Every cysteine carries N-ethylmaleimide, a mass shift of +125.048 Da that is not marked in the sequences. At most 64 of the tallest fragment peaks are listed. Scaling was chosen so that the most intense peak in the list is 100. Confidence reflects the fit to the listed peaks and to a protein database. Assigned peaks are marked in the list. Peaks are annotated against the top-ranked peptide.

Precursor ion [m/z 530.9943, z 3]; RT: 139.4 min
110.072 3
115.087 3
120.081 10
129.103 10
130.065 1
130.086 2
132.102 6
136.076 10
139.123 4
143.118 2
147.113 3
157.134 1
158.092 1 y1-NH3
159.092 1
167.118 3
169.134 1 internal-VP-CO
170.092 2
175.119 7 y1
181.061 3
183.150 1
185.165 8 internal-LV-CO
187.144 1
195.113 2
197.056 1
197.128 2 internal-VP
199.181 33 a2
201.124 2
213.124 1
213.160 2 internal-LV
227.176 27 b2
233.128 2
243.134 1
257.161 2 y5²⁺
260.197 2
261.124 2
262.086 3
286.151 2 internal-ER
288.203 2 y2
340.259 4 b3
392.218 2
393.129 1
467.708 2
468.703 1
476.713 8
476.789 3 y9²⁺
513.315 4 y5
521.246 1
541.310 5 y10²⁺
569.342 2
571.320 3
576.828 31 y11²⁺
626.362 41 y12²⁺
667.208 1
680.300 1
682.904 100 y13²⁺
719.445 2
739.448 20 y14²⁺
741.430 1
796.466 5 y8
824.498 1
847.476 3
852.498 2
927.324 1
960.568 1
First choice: ILLVAERPSVPAGLR - very high
Modifications: none | Molecular formula: C72H127N21O19 | Mass error: -0.4 ppm | Share of listed intensity explained: 72% | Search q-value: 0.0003 | Source protein: RanBP21 (Ranbp21, Q9BP41) | Protein's organism: Drosophila melanogaster | Neutral mass: 1589.961 Da | Stretches of unproven order: P8-V10, P11-G13

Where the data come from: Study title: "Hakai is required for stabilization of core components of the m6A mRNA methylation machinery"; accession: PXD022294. Organism: Drosophila melanogaster. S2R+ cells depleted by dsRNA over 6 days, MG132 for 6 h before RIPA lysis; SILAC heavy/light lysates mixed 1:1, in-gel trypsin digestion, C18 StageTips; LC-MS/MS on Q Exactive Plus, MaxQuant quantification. Sample details: strain: S2R+; material: cells; genotype: control knockdown (lacZ dsRNA). Digest: trypsin. Fragmentation by HCD; spectra measured on Q Exactive Plus.